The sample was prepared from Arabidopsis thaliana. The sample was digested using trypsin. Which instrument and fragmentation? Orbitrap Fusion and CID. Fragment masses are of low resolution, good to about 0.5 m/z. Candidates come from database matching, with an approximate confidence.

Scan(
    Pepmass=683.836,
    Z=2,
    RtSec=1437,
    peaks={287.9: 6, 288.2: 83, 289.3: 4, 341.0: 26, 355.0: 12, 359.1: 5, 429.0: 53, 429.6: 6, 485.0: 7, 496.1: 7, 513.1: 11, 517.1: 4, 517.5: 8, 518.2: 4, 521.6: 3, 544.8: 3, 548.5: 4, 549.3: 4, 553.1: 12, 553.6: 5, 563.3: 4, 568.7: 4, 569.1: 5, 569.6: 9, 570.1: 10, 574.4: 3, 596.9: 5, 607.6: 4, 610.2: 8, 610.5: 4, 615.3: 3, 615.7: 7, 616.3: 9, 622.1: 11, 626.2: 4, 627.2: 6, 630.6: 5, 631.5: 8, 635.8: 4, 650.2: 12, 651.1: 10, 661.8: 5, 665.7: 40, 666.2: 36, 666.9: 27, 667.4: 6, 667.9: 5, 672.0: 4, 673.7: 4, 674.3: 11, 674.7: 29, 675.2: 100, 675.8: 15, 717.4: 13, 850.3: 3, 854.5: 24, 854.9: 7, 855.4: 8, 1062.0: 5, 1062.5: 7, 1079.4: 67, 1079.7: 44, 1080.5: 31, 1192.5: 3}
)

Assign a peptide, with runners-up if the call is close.
FNNHHTVNDIR [very high, 99%]

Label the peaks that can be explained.
288.2 -> y2, 517.1 -> y4, 616.3 -> y5, 717.4 -> y6, 854.5 -> y7, 513.1 -> b4, 650.2 -> b5, 850.3 -> b7, 1079.4 -> b9, 1192.5 -> b10, 1062.5 -> b9-17, 675.2 -> precursor-18^2

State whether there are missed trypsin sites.
No missed cleavages.

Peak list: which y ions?
y2, y4, y5, y6 and y7.

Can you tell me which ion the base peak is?
It is precursor-18^2 at m/z 675.2: the whole peptide after loss of water.

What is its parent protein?
Plant UBX domain-containing protein 3 (PUX3, Q9SUG6), residues 245 to 255 (other genes whose proteins hold it: 3).